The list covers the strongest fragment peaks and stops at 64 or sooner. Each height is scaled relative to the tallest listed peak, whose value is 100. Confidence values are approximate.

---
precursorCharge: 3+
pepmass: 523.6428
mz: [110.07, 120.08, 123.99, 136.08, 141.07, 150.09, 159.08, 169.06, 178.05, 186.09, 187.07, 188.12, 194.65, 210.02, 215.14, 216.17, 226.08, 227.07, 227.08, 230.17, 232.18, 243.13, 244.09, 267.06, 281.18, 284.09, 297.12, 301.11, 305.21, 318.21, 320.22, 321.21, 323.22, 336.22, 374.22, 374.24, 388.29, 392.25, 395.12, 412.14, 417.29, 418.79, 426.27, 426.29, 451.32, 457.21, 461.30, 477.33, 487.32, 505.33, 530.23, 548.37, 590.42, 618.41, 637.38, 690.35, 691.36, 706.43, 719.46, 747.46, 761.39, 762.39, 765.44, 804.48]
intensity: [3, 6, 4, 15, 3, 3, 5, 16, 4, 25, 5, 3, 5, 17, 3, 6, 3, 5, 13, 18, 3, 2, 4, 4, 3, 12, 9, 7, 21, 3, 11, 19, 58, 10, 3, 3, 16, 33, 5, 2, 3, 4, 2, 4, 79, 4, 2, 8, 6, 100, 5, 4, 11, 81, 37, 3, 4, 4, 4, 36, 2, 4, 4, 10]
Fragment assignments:
internal EG-CO: 159.08
internal EG-H2O: 169.06
internal GQ: 186.09
internal EG: 187.07
internal LE-CO: 215.14
internal LE: 243.13
internal QD: 244.09
internal GQD: 301.11
cleaved tag: 305.21
y4-H2O++: 374.22
b1: 392.25
y1: 451.32
a2: 477.33
b2-H2O: 487.32
b2: 505.33
a3: 590.42
b3: 618.41
y3: 637.38
a4: 719.46
b4: 747.46
y4: 765.44
b5: 804.48
Best match: (tmtpro)-SLLEGQDAK(tmtpro)
Match confidence: confident, 99%
Modifications: a TMTpro tag on the N-terminus and a TMTpro tag on K9
Monoisotopic mass: 1567.9067 Da
Matched intensity: 62%
Bond coverage: 7 of 8
Measured neutral mass: 1567.907 Da
Order not fixed by the main ion series: D7-A8

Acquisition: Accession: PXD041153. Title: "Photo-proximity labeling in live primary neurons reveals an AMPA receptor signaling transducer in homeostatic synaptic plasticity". Material from Rattus norvegicus was analysed. Conditions of this sample: material: primary neurons. Proteins were cut into peptides with trypsin. Measured on Orbitrap Exploris 480. Charge deconvolution was applied to those fragments whose charge was readable.